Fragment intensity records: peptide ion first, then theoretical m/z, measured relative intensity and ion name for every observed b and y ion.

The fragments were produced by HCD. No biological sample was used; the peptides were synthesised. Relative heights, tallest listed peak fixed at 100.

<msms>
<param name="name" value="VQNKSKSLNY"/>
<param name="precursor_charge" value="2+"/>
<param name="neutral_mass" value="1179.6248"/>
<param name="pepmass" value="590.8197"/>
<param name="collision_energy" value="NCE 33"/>
<mz_values>182.081 228.134 296.124 342.177 343.203 386.719 409.208 420.235 443.261 470.272 477.256 496.240 500.283 541.285 557.304 624.335 685.399 711.367 772.431 839.462 885.515 953.505 999.558 1081.564</mz_values>
<intensity_values>24 97 40 15 2 4 4 2 10 6 18 4 18 27 11 17 9 52 30 36 22 100 5 4</intensity_values>
<annotation>"y1" "b2" "y2" "b3" "b6(2+)" "b7(2+)" "y3" "y7(2+)" "b8(2+)" "b4" "y8(2+)" "y4" "b9(2+)" "y9(2+)" "b5" "y5" "b6" "y6" "b7" "y7" "b8" "y8" "b9" "y9"</annotation>
</msms>

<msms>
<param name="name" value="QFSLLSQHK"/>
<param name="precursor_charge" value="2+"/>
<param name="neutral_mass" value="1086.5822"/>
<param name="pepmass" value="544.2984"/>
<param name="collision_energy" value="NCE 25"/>
<mz_values>147.113 276.134 284.172 363.166 363.219 406.735 471.246 480.269 499.262 612.346 725.430 812.462 941.484 959.531</mz_values>
<intensity_values>16 26 16 5 5 16 11 11 74 68 21 100 5 11</intensity_values>
<annotation>"y1" "b2" "y2" "b3" "y6(2+)" "y7(2+)" "b8(2+)" "y8(2+)" "y4" "y5" "y6" "y7" "b8" "y8"</annotation>
</msms>

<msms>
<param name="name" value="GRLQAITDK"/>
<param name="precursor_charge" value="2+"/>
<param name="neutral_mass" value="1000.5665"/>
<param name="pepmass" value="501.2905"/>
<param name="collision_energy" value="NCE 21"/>
<mz_values>147.113 214.130 262.140 320.200 363.187 370.724 428.238 455.272 476.271 526.310 547.309 639.394 675.367 740.441 788.451 855.468</mz_values>
<intensity_values>69 7 39 3 51 4 7 9 8 17 8 68 3 45 12 100</intensity_values>
<annotation>"y1" "b2" "y2" "b6(2+)" "y3" "b7(2+)" "b8(2+)" "b4" "y4" "b5" "y5" "b6" "y6" "b7" "y7" "b8"</annotation>
</msms>

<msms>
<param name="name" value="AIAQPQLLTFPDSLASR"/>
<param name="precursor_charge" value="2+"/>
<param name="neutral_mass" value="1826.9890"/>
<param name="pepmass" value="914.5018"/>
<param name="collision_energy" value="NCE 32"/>
<mz_values>175.119 185.128 256.166 262.151 333.188 384.224 446.272 533.304 609.336 648.331 722.420 722.893 745.384 835.504 892.452 993.500 1106.584 1219.668 1347.727 1444.779 1572.838 1643.875</mz_values>
<intensity_values>3 36 15 2 3 6 2 26 3 2 4 19 44 1 28 53 42 28 6 100 1 2</intensity_values>
<annotation>"y1" "b2" "b3" "y2" "y3" "b4" "y4" "y5" "b6" "y6" "b7" "y13(2+)" "y7" "b8" "y8" "y9" "y10" "y11" "y12" "y13" "y14" "y15"</annotation>
</msms>

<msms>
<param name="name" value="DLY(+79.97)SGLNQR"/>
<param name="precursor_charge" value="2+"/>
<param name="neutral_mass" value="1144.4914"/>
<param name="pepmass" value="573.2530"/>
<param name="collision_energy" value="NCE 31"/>
<mz_values>175.119 229.118 303.178 417.220 472.148 515.740 530.305 559.180 587.326 616.201 674.358 917.388</mz_values>
<intensity_values>12 28 9 22 49 6 10 2 41 3 99 100</intensity_values>
<annotation>"y1" "b2" "y2" "y3" "b3" "y8(2+)" "y4" "b4" "y5" "b5" "y6" "y7"</annotation>
</msms>

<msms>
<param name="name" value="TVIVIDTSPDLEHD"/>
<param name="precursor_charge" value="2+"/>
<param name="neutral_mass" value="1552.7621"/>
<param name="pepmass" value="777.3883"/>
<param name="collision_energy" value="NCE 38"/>
<mz_values>134.045 201.123 271.104 314.207 400.146 413.276 513.230 628.257 725.310 812.342 913.390 1028.417 1141.501 1240.569 1353.653</mz_values>
<intensity_values>1 100 54 56 13 11 11 2 34 7 13 14 12 5 2</intensity_values>
<annotation>"y1" "b2" "y2" "b3" "y3" "b4" "y4" "y5" "y6" "y7" "y8" "y9" "y10" "y11" "y12"</annotation>
</msms>

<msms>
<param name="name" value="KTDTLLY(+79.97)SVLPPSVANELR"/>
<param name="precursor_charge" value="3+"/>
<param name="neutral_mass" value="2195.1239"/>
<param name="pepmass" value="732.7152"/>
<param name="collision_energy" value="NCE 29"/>
<mz_values>288.203 443.243 458.215 491.769 501.731 548.311 559.309 602.326 672.393 701.394 788.426 885.479 915.422 982.532 1002.454 1095.616 1101.523 1214.607</mz_values>
<intensity_values>3 8 2 100 2 1 1 2 3 1 3 14 3 33 5 3 13 25</intensity_values>
<annotation>"y2" "y8(2+)" "b7(2+)" "y9(2+)" "b8(2+)" "y10(2+)" "b5" "y5" "b6" "y6" "y7" "y8" "b7" "y9" "b8" "y10" "b9" "b10"</annotation>
</msms>

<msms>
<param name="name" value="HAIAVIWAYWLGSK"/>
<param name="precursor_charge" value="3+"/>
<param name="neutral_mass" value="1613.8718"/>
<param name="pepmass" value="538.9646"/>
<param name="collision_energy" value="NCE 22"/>
<mz_values>147.113 209.103 234.145 291.166 303.192 322.187 377.200 393.224 396.232 404.250 412.719 431.750 492.293 505.758 513.282 562.300 590.330 605.377 662.864 753.393 791.456 824.430 862.493 1010.509 1025.557</mz_values>
<intensity_values>2 3 4 12 4 2 10 8 30 9 7 19 68 36 4 4 29 100 1 69 14 55 14 33 5</intensity_values>
<annotation>"y1" "b2" "y2" "y3" "b6(2+)" "b3" "y6(2+)" "b4" "b7(2+)" "y4" "y7(2+)" "b8(2+)" "b5" "y8(2+)" "b9(2+)" "y9(2+)" "y5" "b6" "b11(2+)" "y6" "b7" "y7" "b8" "y8" "b9"</annotation>
</msms>

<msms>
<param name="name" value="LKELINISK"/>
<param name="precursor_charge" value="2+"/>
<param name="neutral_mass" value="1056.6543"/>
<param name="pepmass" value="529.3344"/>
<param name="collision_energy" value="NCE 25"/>
<mz_values>234.145 242.186 371.229 461.272 472.792 574.356 687.440 816.483</mz_values>
<intensity_values>6 33 11 6 28 11 17 100</intensity_values>
<annotation>"y2" "b2" "b3" "y4" "y8(2+)" "y5" "y6" "y7"</annotation>
</msms>

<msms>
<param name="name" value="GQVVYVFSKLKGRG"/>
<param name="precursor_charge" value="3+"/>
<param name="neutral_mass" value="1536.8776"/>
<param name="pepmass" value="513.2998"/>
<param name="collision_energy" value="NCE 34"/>
<mz_values>186.087 232.140 285.156 289.162 329.722 373.238 384.224 417.257 446.772 496.306 530.341 577.838 627.372 658.436 676.906 745.468 892.536 991.605 1154.668</mz_values>
<intensity_values>100 2 24 13 3 12 3 15 45 45 24 95 72 13 46 36 53 19 13</intensity_values>
<annotation>"b2" "y2" "b3" "y3" "y6(2+)" "y7(2+)" "b4" "y4" "y8(2+)" "y9(2+)" "y5" "y10(2+)" "y11(2+)" "y6" "y12(2+)" "y7" "y8" "y9" "y10"</annotation>
</msms>

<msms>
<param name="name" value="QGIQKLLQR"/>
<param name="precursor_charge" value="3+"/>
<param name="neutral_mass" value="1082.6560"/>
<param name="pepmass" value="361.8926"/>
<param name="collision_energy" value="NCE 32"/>
<mz_values>175.119 186.087 299.171 303.178 329.224 393.253 416.262 478.306 529.346 657.441 785.499</mz_values>
<intensity_values>34 2 9 50 6 1 100 2 73 20 8</intensity_values>
<annotation>"y1" "b2" "b3" "y2" "y5(2+)" "y6(2+)" "y3" "y8(2+)" "y4" "y5" "y6"</annotation>
</msms>

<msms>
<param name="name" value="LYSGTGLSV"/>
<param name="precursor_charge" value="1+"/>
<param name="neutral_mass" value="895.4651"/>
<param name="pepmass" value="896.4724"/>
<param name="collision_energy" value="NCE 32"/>
<mz_values>205.118 277.155 318.202 364.187 375.224 476.271 522.256 579.277 620.325 692.361 779.393</mz_values>
<intensity_values>100 60 17 22 12 28 17 67 48 29 31</intensity_values>
<annotation>"y2" "b2" "y3" "b3" "y4" "y5" "b5" "b6" "y7" "b7" "b8"</annotation>
</msms>

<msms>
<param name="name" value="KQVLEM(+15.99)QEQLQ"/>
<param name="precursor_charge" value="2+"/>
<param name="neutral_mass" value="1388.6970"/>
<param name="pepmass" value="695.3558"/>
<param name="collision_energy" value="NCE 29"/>
<mz_values>147.076 257.161 260.160 356.229 373.199 388.219 437.229 469.313 501.750 517.262 565.779 598.356 622.321 645.320 745.391 792.356 873.450 921.398 1002.492 1034.482 1130.551 1243.635</mz_values>
<intensity_values>100 6 69 25 3 8 5 27 21 3 24 22 16 2 14 4 16 2 27 3 52 29</intensity_values>
<annotation>"y1" "b2" "y2" "b3" "b6(2+)" "y3" "b7(2+)" "b4" "b8(2+)" "y4" "b9(2+)" "b5" "b10(2+)" "y5" "b6" "y6" "b7" "y7" "b8" "y8" "b9" "b10"</annotation>
</msms>